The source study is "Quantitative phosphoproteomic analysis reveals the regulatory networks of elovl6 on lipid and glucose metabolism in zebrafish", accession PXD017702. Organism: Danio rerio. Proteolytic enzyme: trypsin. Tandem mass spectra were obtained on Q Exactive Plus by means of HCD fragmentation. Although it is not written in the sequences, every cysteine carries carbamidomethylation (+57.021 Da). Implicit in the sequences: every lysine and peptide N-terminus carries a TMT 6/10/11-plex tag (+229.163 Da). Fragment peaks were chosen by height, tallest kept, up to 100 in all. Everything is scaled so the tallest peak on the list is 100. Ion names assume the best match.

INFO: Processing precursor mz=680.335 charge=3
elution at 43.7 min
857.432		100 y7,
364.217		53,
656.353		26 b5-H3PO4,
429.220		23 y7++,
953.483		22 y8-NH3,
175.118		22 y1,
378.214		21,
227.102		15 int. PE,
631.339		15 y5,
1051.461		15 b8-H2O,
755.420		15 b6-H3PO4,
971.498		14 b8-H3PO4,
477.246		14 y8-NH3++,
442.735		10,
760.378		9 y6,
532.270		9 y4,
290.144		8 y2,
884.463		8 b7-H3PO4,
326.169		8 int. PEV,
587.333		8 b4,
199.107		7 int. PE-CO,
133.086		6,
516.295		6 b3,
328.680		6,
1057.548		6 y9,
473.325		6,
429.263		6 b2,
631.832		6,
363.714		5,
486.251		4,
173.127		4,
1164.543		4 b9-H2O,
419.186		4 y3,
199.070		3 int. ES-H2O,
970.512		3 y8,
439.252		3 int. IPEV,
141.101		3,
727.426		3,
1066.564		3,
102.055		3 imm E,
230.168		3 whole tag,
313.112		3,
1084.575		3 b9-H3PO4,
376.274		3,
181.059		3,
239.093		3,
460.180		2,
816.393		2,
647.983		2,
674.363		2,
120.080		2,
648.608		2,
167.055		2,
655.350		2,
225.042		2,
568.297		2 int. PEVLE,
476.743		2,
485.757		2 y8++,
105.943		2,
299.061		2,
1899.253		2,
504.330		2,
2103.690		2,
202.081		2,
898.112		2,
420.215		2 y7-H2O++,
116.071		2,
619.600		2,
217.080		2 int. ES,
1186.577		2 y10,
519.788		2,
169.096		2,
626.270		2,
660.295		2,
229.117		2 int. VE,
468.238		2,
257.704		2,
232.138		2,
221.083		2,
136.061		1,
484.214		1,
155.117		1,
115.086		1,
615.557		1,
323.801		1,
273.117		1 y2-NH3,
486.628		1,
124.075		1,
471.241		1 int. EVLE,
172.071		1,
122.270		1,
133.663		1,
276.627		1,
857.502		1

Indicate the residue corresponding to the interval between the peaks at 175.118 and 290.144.
Taking the difference yields 115.026, in agreement with aspartate (D), residue mass 115.027.

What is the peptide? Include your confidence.
AQSAS(ph)VESIPEVLEDR [0.99]

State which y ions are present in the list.
y1, y2, y3, y4, y5, y6, y7, y8, y9 and y10.

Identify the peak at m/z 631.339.
m/z 631.339 is labelled y5, which refers to the last 5 residues (VLEDR), charge 1+.